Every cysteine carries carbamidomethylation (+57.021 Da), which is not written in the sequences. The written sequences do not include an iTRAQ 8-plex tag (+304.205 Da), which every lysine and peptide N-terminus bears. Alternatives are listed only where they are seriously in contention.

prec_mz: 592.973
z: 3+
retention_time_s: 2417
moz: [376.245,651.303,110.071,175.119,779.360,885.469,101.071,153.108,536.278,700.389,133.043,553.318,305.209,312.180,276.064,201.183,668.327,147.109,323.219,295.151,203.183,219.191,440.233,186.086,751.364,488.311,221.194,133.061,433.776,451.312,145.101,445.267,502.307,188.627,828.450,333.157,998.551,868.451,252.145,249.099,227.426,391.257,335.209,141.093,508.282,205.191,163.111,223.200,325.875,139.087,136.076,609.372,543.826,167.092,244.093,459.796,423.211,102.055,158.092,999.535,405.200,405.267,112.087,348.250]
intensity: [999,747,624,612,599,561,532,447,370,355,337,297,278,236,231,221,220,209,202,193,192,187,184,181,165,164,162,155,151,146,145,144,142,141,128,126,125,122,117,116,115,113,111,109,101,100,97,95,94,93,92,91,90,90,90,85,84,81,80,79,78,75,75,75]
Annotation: 376.245 = b1, 651.303 = b3, 110.071 = H immonium, 175.119 = y1, 779.360 = b4, 885.469 = y7, 101.071 = Q immonium, 536.278 = b2, 700.389 = y5, 133.043 = C(cam) immonium, 553.318 = y4, 312.180 = y2, 276.064 = int. CN[+0.9840], 295.151 = y2-NH3, 440.233 = y3, 186.086 = int. GQ, 751.364 = a4, 828.450 = y6, 333.157 = int. GQF, 998.551 = y8, 868.451 = y7-NH3, 508.282 = a2, 244.093 = int. N[+0.9840]Q, 423.211 = y3-NH3, 158.092 = y1-NH3, 112.087 = R-NH3 immonium, 348.250 = a1
Suggested sequence: ACN[+0.9840]QLGQFLQHR (0.99)
Monoisotopic mass: 1775.9044 Da | Intensity explained: 61% | Order not fixed by the main ion series: none

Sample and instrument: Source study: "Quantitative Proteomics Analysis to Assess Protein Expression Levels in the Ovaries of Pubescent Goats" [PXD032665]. Sample organism: Capra hircus. Recorded for this sample: strain: Anhui white goat; material: ovary; itraq mix: prepubertal and pubertal ovaries. Digestion protease: trypsin. The instrument in this experiment was Q Exactive HF.